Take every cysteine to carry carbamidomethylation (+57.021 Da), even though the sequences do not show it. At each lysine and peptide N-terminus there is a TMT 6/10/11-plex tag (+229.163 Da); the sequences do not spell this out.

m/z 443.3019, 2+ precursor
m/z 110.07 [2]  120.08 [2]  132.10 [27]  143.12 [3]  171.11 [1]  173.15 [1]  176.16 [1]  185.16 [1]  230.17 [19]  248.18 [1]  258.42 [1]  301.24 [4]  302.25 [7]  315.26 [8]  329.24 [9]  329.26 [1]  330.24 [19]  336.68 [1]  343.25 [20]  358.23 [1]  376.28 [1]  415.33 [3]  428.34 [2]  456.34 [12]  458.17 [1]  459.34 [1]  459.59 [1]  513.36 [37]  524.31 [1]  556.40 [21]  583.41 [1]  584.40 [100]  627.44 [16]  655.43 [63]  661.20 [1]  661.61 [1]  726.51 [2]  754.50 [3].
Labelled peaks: b4 = 584.40, b5 = 655.43, b3 = 513.36, y1 = 132.10, a4 = 556.40, b1 = 343.25, whole tag = 230.17, a5 = 627.44, b2 = 456.34, a1 = 315.26, internal LG-CO = 143.12, b6 = 754.50, a6 = 726.51, a2 = 428.34, internal LG = 171.11
Matches:
1. LLGAAVI, 0.30
2. LIGAAVI, 0.30
3. LLGAAVL, 0.30
I/L variants: identical fragment masses.
Measured neutral mass: 884.589 Da

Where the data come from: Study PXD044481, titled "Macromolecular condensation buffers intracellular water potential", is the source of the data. The biological source of the sample is Mus musculus. Primary mouse lung fibroblasts were adapted for two weeks to different temperatures and medium osmolarities to study proteome and phosphoproteome adaptation to changes in water potential. Ten samples (five conditions in duplicate) were TMT-labelled, pooled and fractionated. The protease used was trypsin. Note that the data were acquired on Q Exactive with HCD fragmentation.